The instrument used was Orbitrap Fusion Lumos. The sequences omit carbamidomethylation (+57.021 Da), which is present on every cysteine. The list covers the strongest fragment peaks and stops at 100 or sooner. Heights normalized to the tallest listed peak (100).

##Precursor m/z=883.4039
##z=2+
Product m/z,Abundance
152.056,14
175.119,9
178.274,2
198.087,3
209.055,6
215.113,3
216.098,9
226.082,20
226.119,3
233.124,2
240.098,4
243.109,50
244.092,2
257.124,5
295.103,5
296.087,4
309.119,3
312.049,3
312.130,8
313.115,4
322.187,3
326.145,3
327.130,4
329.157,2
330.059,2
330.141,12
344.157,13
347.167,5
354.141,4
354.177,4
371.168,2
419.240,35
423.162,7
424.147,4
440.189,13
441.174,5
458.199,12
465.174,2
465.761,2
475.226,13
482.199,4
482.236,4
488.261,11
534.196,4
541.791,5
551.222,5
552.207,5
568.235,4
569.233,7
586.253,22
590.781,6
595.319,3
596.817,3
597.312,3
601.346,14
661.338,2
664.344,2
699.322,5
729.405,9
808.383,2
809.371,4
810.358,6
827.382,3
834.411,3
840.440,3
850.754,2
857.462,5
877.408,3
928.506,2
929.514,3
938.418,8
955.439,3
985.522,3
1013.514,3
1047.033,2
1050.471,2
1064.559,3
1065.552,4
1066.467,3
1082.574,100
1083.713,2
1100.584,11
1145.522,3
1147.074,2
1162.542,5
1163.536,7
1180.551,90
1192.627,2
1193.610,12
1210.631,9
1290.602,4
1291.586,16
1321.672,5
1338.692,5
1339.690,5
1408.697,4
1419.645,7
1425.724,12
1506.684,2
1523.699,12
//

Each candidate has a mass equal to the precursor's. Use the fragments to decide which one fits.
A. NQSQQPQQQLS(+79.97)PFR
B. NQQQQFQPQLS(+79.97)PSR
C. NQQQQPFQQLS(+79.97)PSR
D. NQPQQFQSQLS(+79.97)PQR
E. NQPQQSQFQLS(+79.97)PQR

Best fit: A
Totals of matched b and y ions: 12 for A, 4 for B, 4 for C, 4 for D and 5 for E.

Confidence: secure, 99%
Labelled peaks:
m/z 175.119: y1
m/z 322.187: y2
m/z 419.240: y3
m/z 699.322: y5
m/z 827.382: y6
m/z 955.439: y7
m/z 590.781: y9^2
m/z 1523.699: y12
m/z 243.109: b2
m/z 330.141: b3
m/z 458.199: b4
m/z 586.253: b5
m/z 488.261: y4-H3PO4
m/z 568.235: y4-H2O
m/z 601.346: y5-H3PO4
m/z 729.405: y6-H3PO4
m/z 809.371: y6-H2O
m/z 810.358: y6-NH3
m/z 857.462: y7-H3PO4
m/z 938.418: y7-NH3
m/z 985.522: y8-H3PO4
m/z 1066.467: y8-NH3
m/z 1082.574: y9-H3PO4
m/z 541.791: y9-H3PO4^2
m/z 1210.631: y10-H3PO4
m/z 1290.602: y10-H2O
m/z 1291.586: y10-NH3
m/z 1338.692: y11-H3PO4
m/z 1419.645: y11-NH3
m/z 1425.724: y12-H3PO4
m/z 1506.684: y12-NH3
m/z 226.082: b2-NH3
m/z 312.130: b3-H2O
m/z 313.115: b3-NH3
m/z 440.189: b4-H2O
m/z 441.174: b4-NH3
m/z 569.233: b5-NH3
m/z 1163.536: b10-NH3
m/z 215.113: a2
m/z 834.411: precursor-H3PO4^2
m/z 198.087: internal-QS-H2O
m/z 216.098: internal-QS
m/z 226.119: internal-QP
m/z 257.124: internal-QQ
m/z 326.145: internal-QSQ-H2O
m/z 344.157: internal-QSQ
m/z 354.177: internal-QQP
m/z 482.236: internal-QQPQ
m/z 595.319: internal-PQQQL
m/z 1339.690: y11-H3PO4 M+1